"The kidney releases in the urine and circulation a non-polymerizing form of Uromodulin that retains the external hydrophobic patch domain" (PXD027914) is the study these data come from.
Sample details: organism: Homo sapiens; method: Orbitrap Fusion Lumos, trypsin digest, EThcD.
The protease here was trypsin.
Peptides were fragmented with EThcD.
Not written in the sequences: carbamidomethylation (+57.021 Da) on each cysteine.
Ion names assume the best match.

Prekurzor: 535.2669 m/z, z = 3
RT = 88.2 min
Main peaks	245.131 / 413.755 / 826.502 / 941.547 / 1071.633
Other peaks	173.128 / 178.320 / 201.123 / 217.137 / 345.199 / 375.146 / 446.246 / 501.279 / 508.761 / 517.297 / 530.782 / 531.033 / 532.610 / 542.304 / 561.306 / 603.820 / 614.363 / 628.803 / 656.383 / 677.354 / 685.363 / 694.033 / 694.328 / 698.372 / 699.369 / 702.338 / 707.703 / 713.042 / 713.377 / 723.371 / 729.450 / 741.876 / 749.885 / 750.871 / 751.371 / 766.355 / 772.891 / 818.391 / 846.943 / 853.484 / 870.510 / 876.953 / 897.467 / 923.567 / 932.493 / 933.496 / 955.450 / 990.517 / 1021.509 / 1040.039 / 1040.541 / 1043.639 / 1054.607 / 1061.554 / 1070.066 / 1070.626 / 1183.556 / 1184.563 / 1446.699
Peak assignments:
628.803	y12^2
702.338	y13^2
818.391	z8
955.450	z9
1183.556	z11
694.328	z13^2
750.871	z14^2
201.123	b2
1021.509	c9
1446.699	c14
1184.563	z11+1
173.128	a2
751.371	z14^2 M+1
Best hit: SLFGDLHAYGPDGVR
Estimated probability: 90%
PTMs: none
Molecular formula: C72H106N20O22
Theoretical neutral mass: 1602.7791 Da
Precursor error: -0.1 ppm
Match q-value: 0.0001
Stretches of unproven order: D5-L6, A8-Y9, G10-V14